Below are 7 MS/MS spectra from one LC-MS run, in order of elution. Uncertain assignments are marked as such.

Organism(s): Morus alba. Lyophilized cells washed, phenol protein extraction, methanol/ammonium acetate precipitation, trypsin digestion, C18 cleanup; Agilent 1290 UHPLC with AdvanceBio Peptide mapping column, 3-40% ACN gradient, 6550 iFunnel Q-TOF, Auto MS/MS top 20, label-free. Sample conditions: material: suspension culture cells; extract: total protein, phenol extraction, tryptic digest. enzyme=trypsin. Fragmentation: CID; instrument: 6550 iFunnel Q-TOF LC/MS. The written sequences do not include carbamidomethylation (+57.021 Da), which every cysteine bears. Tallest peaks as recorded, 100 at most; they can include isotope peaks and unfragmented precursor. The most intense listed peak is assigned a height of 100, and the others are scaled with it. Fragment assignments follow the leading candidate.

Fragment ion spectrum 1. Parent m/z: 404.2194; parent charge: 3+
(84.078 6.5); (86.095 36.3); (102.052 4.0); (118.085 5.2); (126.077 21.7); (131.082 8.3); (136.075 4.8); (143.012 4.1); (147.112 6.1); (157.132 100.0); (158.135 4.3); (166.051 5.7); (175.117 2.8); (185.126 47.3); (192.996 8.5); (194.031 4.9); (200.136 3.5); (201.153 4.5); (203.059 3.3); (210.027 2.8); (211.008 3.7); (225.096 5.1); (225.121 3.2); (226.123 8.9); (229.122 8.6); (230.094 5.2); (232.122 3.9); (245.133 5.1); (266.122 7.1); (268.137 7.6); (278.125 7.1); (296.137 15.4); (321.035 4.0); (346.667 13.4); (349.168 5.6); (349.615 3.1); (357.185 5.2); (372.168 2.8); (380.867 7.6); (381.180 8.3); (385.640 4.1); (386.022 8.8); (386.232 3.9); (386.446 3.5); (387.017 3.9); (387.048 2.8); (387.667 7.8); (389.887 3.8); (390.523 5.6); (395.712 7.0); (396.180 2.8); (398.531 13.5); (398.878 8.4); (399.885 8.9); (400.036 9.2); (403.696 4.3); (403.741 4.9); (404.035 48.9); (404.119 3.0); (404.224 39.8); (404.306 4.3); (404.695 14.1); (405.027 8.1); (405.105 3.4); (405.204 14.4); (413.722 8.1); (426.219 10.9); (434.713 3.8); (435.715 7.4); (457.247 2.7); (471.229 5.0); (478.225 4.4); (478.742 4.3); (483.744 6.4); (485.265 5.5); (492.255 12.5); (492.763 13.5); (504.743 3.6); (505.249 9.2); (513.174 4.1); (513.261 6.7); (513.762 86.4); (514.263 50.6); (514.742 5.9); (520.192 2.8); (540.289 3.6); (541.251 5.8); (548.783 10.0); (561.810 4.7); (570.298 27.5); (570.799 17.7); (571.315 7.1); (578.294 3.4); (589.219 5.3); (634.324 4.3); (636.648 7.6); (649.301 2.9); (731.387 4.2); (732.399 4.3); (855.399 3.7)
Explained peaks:
86.10  immonium L/I
157.13  a(2)
158.14  a(2) 13C
185.13  b(2)
357.19  y(3)-H2O
398.53  p-NH3+++
426.22  y(7)-NH3++
504.74  y(9)-H2O++
505.25  y(9)-NH3++
513.76  y(9)++
514.26  y(9)++ 13C
570.30  y(10)++
570.80  y(10)++ 13C
634.32  y(5)
731.39  y(6)
Putative peptide: ALASHPMKANK[Carbamyl]
Estimated probability: 0.60
Close rivals: ALASHPMK[Carbamyl]ANK (prob. 0.15)
Too few site-determining ions to place the modification firmly.
Measured neutral mass: 1209.636 Da

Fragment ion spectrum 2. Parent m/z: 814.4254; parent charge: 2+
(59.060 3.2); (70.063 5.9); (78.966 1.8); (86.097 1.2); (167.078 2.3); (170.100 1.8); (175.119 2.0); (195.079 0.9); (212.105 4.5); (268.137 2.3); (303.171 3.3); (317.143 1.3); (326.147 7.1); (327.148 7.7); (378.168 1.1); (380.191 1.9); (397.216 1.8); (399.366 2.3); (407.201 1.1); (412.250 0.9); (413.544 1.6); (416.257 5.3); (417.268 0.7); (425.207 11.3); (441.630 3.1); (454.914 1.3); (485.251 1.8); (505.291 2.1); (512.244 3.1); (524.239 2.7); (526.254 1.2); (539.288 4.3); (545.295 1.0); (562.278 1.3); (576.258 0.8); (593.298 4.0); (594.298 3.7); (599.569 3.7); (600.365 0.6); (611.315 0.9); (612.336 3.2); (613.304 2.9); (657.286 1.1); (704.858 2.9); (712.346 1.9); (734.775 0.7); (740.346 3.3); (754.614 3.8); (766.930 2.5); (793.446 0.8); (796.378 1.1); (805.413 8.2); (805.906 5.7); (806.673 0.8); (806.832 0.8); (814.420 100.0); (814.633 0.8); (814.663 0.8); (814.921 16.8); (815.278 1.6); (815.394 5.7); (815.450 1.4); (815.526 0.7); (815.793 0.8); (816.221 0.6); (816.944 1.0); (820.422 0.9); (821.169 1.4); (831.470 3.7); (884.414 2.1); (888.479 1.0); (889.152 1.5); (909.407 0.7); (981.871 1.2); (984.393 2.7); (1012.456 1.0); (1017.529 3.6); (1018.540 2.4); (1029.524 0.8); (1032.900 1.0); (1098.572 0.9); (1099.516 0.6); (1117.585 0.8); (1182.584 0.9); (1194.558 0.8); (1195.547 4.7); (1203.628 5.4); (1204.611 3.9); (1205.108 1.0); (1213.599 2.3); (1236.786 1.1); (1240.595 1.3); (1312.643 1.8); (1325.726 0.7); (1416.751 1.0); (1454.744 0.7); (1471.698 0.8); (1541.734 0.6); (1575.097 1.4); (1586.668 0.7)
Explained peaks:
70.06  immonium P
86.10  immonium L/I
175.12  y(1)
195.08  b(2)-NH3
212.11  b(2)
303.17  y(2)
317.14  int SQT
326.15  b(3)
397.22  a(4)
407.20  b(4)-H2O
416.26  y(3)
425.21  b(4)
512.24  b(5)
593.30  b(6)-H2O
611.32  b(6)
740.35  b(7)
805.41  p-H2O++
814.42  p++
814.92  p++ 13C
831.47  y(7)
884.41  b(9)
888.48  y(8)
1012.46  b(10)
1017.53  y(9)
1018.54  y(9) 13C
1098.57  y(10)-H2O
1194.56  b(12)-H2O
1195.55  b(12)-NH3
1203.63  y(11)
1416.75  y(13)
Putative peptide: PNNVSVEGSQTVIQR
Estimated probability: 0.99
Elemental formula: C67H114N22O25; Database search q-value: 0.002; Measured neutral mass: 1626.836 Da

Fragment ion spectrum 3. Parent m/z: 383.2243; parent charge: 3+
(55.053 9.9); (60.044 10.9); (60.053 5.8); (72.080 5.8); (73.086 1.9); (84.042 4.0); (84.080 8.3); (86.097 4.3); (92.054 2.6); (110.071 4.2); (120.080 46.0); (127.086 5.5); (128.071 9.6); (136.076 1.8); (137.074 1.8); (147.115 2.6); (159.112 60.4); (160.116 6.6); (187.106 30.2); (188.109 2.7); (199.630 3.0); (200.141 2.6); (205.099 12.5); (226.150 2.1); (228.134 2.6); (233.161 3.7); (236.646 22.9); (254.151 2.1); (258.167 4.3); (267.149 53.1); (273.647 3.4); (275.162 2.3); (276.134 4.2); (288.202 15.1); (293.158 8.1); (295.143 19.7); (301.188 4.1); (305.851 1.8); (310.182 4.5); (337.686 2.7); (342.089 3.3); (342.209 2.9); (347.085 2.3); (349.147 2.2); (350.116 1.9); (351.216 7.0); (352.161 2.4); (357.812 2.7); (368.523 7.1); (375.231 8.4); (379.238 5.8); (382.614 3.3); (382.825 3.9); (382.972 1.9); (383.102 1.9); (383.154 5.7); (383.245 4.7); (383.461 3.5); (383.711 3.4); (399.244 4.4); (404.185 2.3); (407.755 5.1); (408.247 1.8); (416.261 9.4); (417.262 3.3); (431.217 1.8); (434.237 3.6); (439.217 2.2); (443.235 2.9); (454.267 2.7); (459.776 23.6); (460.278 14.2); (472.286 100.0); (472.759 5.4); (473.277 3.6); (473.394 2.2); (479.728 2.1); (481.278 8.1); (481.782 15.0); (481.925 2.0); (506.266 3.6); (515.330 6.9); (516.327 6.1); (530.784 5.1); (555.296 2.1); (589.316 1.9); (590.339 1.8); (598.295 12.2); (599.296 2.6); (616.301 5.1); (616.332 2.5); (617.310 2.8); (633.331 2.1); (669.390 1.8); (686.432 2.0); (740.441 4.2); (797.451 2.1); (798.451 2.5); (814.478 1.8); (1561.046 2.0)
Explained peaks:
60.04  a(1)
72.08  immonium V
86.10  immonium L/I
120.08  immonium F
159.11  a(2)
160.12  a(2) 13C
187.11  b(2)
188.11  b(2) 13C
258.17  y(4)++
276.13  int FGA
288.20  y(2)
379.24  y(6)++
407.76  y(7)++
416.26  y(3)
417.26  y(3) 13C
481.28  y(8)++
515.33  y(4)
616.30  b(6)-NH3
617.31  b(6)-NH3 13C
633.33  b(6)
686.43  y(5)
740.44  y(6)-NH3
797.45  y(7)-NH3
814.48  y(7)
Putative peptide: SVFGAK[Carbamyl]VQIR
Estimated probability: 0.90
Elemental formula: C51H86N16O14; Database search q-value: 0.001; Measured neutral mass: 1146.651 Da

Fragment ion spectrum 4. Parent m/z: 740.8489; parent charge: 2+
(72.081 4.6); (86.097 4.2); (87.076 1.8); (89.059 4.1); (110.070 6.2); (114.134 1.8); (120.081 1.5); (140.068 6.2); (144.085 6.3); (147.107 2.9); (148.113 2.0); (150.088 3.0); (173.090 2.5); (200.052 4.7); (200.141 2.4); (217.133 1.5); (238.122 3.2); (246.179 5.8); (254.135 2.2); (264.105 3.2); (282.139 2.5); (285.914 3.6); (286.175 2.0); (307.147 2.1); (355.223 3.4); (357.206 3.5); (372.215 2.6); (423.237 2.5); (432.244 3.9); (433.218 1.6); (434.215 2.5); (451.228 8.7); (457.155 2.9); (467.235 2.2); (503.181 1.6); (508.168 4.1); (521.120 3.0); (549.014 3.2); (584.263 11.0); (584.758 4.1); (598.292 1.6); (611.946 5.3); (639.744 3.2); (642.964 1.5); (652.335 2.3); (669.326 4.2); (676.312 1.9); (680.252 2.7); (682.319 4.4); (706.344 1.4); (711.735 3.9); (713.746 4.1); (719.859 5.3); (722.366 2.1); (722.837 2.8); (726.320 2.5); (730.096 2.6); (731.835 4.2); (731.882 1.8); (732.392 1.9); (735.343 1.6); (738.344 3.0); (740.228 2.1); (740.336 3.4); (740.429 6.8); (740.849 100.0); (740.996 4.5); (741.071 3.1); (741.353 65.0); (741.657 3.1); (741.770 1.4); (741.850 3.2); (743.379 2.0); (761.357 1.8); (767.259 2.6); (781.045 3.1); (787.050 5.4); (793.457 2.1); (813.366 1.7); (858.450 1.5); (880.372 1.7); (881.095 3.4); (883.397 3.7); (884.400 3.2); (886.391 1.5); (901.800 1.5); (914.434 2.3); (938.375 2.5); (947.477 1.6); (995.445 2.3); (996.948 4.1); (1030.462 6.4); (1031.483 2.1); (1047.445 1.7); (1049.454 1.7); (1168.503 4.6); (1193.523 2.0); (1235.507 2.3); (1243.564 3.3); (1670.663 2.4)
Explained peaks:
72.08  immonium V
86.10  immonium L/I
110.07  immonium H
120.08  immonium F
173.09  a(2)
246.18  y(2)
286.18  a(3)
357.21  y(3)-H2O
432.24  y(4)
433.22  b(4)-H2O
451.23  b(4)
584.26  y(10)++
598.29  b(5)
652.34  y(6)
669.33  b(6)
676.31  y(12)++
731.84  p-H2O++
740.85  p++
741.35  p++ 13C
741.85  p++ 13C2
883.40  y(8)
884.40  y(8) 13C
886.39  b(8)
1030.46  y(9)
1049.45  b(9)
1235.51  b(11)
Putative peptide: T[Formyl]ALHFACGYGEVK
Estimated probability: 0.30
Close rivals: [Formyl]-TALHFACGYGEVK (prob. 0.20)
Too few site-determining ions to place the modification firmly.
Measured neutral mass: 1479.683 Da

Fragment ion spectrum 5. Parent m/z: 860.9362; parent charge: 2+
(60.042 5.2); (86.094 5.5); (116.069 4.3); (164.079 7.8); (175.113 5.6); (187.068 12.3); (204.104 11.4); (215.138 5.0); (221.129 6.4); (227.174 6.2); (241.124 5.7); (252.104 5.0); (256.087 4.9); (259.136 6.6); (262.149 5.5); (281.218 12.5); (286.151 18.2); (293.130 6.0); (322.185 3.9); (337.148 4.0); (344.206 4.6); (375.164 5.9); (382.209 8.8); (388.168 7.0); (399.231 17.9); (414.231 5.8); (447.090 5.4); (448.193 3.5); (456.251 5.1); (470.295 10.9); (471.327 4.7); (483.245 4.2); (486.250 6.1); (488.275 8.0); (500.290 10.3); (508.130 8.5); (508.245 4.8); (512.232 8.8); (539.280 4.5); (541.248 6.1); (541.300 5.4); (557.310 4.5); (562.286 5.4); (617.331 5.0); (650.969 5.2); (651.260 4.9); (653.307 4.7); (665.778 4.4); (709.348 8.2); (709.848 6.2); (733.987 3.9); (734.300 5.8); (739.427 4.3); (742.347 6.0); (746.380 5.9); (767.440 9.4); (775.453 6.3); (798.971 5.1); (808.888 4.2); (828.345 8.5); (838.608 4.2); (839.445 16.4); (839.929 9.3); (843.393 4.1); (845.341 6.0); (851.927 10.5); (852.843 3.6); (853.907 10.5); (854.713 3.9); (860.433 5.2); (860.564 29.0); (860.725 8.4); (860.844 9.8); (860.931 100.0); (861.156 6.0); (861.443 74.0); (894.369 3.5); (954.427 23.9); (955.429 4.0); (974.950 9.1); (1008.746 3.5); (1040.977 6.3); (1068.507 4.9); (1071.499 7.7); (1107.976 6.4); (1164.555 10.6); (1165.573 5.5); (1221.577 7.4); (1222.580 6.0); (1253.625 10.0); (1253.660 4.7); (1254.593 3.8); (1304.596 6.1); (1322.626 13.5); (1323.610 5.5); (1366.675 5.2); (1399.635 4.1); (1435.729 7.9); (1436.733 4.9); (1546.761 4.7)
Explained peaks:
86.09  immonium L/I
286.15  b(2)
322.19  y(2)
382.21  b(3)-NH3
399.23  b(3)
483.25  b(4)-NH3
500.29  b(4)
508.25  y(4)
557.31  b(5)
653.31  y(12)-NH3++
709.35  y(13)-H2O++
709.85  y(13)-H2O++ 13C
742.35  y(6)
767.44  b(7)
851.93  p-H2O++
860.93  p++
954.43  y(8)
955.43  y(8) 13C
1164.56  y(10)
1221.58  y(11)
1222.58  y(11) 13C
1253.63  b(12)-NH3
1304.60  y(12)-H2O
1322.63  y(12)
1435.73  y(13)
1436.73  y(13) 13C
1546.76  b(14)
Putative peptide: NK[Carbamyl]LTGPIPDSFGEFR
Estimated probability: 0.70
Close rivals: [Carbamyl]-NKLTGPIPDSFGEFR (prob. 0.15)
Too few site-determining ions to place the modification firmly.
Measured neutral mass: 1719.858 Da

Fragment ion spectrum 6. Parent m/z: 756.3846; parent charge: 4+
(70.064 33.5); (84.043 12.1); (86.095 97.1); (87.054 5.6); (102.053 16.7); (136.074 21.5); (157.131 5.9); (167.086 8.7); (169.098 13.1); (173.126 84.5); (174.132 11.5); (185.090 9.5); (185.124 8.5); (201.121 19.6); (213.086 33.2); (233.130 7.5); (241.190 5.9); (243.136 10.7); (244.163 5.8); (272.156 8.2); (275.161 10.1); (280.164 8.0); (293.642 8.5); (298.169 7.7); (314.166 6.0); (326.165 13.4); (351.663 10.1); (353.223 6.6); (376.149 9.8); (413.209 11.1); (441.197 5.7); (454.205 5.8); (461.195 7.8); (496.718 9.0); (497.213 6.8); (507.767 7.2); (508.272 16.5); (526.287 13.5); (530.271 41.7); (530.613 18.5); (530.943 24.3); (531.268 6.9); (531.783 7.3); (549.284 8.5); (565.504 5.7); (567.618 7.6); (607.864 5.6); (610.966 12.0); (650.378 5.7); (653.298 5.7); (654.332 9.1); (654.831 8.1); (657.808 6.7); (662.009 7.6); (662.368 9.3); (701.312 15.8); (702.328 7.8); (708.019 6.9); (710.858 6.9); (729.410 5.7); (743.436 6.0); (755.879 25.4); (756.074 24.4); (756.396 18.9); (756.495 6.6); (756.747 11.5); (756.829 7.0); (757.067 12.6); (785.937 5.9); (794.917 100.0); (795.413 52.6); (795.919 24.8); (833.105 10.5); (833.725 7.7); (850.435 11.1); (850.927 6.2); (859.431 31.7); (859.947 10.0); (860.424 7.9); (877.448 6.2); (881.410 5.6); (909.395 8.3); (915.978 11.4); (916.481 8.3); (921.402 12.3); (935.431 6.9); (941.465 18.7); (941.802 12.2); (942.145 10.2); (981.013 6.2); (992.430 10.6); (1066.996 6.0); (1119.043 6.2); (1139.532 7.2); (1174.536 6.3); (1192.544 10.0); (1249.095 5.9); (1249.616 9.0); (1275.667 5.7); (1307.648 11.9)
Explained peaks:
70.06  immonium P
84.04  immonium E-H2O
86.10  immonium L/I
102.05  immonium E
136.07  immonium Y
169.10  int PA
173.13  a(2)
174.13  a(2) 13C
185.09  int PD-CO
201.12  b(2)
213.09  int PD
272.16  int AIS
280.16  b(3)-H2O
298.17  b(3)
376.15  int PYD
413.21  b(4)
508.27  b(5)-H2O
526.29  b(5)
530.27  y(14)+++
549.28  y(4)
654.33  y(11)++
654.83  y(11)++ 13C
662.37  y(5)
701.31  int PDLPYD
708.02  y(19)+++
710.86  y(12)++
794.92  y(14)++
795.41  y(14)++ 13C
795.92  y(14)++ 13C2
850.44  y(15)-H2O++
859.43  y(15)++
915.98  y(16)++
916.48  y(16)++ 13C
941.47  y(25)+++
941.80  y(25)+++ 13C
1119.04  y(20)++
1174.54  b(11)-H2O
1192.54  b(11)
1249.10  y(22)++
1307.65  y(11)
Putative peptide: SLPDLPYDYGALEPAISGEIMQLHHQK
Estimated probability: 0.99
Elemental formula: C136H208N34O42S; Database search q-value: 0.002; Measured neutral mass: 3021.509 Da

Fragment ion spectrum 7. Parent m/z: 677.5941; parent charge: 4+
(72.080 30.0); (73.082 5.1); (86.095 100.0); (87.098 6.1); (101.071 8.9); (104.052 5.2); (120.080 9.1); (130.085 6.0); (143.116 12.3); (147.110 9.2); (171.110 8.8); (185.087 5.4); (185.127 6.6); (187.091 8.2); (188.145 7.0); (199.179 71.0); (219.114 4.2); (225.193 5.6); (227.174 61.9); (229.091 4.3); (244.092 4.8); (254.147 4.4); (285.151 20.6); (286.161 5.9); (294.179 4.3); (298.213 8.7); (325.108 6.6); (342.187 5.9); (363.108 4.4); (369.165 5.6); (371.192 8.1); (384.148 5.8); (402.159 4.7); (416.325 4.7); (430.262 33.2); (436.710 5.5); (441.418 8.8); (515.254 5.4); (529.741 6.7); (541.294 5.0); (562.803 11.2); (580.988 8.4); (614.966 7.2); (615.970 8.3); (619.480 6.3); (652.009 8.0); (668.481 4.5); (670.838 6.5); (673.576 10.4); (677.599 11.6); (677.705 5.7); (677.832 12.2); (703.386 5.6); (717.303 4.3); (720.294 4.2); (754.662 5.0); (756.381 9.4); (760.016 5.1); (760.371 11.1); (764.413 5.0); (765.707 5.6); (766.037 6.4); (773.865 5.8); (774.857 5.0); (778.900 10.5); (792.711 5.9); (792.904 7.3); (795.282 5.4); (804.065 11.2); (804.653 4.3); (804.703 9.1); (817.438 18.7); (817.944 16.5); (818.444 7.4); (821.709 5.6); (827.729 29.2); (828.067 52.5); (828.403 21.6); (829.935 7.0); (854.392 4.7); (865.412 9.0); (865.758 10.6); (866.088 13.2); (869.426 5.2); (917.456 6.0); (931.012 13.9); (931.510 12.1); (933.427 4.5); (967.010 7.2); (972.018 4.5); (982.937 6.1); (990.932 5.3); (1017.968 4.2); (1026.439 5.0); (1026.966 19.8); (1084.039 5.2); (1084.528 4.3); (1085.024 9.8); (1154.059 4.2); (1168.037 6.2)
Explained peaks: no assignments
Putative peptide: no peptide assigned
Measured neutral mass: 2706.347 Da